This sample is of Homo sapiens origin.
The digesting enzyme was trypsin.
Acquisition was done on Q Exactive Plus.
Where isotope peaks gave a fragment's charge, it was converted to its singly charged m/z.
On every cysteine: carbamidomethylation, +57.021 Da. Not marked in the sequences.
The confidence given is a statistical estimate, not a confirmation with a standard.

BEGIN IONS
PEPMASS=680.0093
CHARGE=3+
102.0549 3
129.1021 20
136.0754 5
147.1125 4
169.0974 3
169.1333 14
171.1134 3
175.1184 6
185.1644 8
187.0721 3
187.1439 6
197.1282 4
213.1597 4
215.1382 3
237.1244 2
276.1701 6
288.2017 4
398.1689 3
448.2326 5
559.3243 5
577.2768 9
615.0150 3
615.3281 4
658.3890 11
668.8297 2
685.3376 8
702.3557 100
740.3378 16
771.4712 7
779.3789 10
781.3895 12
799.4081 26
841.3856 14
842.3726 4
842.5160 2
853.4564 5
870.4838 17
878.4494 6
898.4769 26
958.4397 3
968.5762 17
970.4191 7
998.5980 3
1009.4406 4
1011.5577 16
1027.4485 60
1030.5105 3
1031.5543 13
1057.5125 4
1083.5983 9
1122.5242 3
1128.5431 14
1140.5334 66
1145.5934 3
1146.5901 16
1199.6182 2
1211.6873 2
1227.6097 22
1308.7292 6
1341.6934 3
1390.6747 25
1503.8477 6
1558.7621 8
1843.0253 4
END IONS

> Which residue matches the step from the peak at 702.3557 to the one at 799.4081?
Measured gap 97.0524 versus residue mass 97.0528: a match to proline (P).

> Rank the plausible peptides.
1. AGSKPFNPVLGETYECIR (prob. 0.99)

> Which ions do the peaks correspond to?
{"immonium E": 102.0549, "immonium Y": 136.0754, "internal-PV-CO": 169.1333, "internal-LG": 171.1134, "y1": 175.1184, "internal-VL-CO": 185.1644, "internal-GE": 187.0721, "internal-PV": 197.1282, "internal-VL": 213.1597, "y2": 288.2017, "y3": 448.2326, "y4": 577.2768, "y11^2+": 668.8297, "b7": 702.3557, "y5": 740.3378, "b8": 799.4081, "y6": 841.3856, "a9": 870.4838, "b9": 898.4769, "y7": 970.4191, "y8-H2O": 1009.4406, "b10": 1011.5577, "y8": 1027.4485, "y9-H2O": 1122.5242, "y9": 1140.5334}